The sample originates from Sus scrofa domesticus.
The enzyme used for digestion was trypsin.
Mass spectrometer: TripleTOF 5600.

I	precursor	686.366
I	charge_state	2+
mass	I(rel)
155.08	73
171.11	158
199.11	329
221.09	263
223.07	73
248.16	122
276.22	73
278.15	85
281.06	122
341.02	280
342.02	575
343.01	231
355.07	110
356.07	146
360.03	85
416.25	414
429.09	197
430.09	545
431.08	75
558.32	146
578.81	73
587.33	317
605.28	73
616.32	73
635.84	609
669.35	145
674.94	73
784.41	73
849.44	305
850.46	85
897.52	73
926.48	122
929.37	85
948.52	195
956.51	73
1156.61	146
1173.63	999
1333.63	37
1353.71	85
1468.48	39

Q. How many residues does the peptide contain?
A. It contains 13 residues.

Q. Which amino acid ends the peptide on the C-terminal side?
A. That is lysine (K).

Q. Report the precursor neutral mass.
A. In daltons, 1370.717, from (m/z − 1.00728) × 2.

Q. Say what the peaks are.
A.
  248.16 y2 +TK
  416.25 y4 +PA
  558.32 y6 +AA
  849.44 y8 +YQ
  948.52 y9 +V
  1173.63 y11 +PQ
  587.33 y11++
  635.84 y12++ +P
  199.11 b2 +TP
  669.35 y7-NH3
  1156.61 y11-NH3
  578.81 y11-NH3++
  278.15 b3-H2O
  171.11 a2

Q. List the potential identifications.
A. TPPQVYQAAPATK
Est. probability: 99%

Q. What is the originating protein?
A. IQ domain-containing protein N (A0A8D0XMN2), residues 584 to 596; number of other genes with the same peptide: 7.

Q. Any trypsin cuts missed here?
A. Missed sites: 0.

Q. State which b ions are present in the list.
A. b2.

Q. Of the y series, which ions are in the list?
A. y2, y4, y6, y8, y9, y11 and y12.